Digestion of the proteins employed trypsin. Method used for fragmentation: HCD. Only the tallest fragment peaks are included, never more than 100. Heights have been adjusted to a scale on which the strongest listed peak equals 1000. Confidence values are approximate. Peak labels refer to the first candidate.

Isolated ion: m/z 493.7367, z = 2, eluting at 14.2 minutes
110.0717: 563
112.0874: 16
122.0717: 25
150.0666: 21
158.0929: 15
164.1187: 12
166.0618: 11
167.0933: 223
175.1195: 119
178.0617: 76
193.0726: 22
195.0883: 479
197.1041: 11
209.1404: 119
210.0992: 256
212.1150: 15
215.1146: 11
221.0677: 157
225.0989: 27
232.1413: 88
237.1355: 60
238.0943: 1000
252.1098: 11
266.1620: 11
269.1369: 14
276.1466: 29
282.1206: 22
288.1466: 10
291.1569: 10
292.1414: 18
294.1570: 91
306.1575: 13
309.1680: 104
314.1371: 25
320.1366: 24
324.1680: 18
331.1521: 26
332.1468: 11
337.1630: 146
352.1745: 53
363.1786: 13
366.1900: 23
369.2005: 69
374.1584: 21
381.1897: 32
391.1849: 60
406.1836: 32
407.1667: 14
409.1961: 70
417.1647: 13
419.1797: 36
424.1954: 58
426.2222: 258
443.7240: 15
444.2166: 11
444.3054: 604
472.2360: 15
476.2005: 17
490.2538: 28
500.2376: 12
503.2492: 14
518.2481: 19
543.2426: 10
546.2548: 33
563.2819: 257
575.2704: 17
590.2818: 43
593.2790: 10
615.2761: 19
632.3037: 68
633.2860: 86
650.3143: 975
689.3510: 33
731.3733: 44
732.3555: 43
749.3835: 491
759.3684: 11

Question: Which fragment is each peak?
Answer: 110.0717 = imm(H), 112.0874 = imm(R-NH3), 158.0929 = y1-NH3, 167.0933 = internal HG-CO, 175.1195 = y1, 195.0883 = internal HG, 197.1041 = internal SH-CO, 209.1404 = internal HV-CO, 210.0992 = a2, 215.1146 = y2-NH3, 225.0989 = internal SH, 232.1413 = y2, 237.1355 = internal HV, 238.0943 = b2, 252.1098 = internal GHG, 282.1206 = internal SHG, 306.1575 = internal HVS-H2O, 309.1680 = a3, 324.1680 = internal HVS, 332.1468 = internal HGH, 337.1630 = b3, 352.1745 = y3-NH3, 366.1900 = y7-H2O^2+, 369.2005 = y3, 381.1897 = internal VSHG, 406.1836 = b4-H2O, 409.1961 = y4-NH3, 419.1797 = internal SHGH, 424.1954 = b4, 426.2222 = y4, 443.7240 = y8^2+, 543.2426 = b5-H2O, 546.2548 = y5-NH3, 563.2819 = y5, 632.3037 = y6-H2O, 633.2860 = y6-NH3, 650.3143 = y6, 731.3733 = y7-H2O, 732.3555 = y7-NH3, 749.3835 = y7

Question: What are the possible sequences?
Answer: (carb)-GHVSHGHGR, probability 99%

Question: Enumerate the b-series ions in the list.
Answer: b2, b3 and b4.